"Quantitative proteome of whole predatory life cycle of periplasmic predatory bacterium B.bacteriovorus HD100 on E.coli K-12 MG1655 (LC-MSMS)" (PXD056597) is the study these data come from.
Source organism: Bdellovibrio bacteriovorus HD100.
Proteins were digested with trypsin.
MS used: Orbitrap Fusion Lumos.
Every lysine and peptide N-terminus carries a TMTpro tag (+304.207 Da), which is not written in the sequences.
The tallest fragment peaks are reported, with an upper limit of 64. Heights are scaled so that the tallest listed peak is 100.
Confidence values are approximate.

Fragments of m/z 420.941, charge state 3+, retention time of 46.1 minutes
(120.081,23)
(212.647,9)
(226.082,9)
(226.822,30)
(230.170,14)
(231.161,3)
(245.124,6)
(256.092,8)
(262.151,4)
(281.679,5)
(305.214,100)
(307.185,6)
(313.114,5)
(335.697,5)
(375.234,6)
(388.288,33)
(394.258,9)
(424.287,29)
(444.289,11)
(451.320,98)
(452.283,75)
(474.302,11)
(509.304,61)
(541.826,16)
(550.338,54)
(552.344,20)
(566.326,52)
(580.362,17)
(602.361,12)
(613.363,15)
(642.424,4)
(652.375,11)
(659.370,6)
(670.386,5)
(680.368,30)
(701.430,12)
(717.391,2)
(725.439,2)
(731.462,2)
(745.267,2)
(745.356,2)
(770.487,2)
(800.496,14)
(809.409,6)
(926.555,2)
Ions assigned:
262.151,y2 +SR
375.234,y3 +L
474.302,y4 +V
602.361,y5 +Q
701.430,y6 +V
800.496,y7 +V
231.161,b1++ +R
394.258,b4++ +VVQ
245.124,y2-NH3
642.424,b3-NH3
770.487,b4-NH3
305.214,tag ion
Leading candidate: RVVQVLSR
Estimated probability: 90%
Modifications: only the fixed ones
Formula: C49[13C]7H102N16[15N]2O14
Theoretical neutral mass: 1259.7998 Da
Explained intensity: 22%
Cleavages seen: 6 of 7
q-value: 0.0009
Stretches of unproven order: S7-R8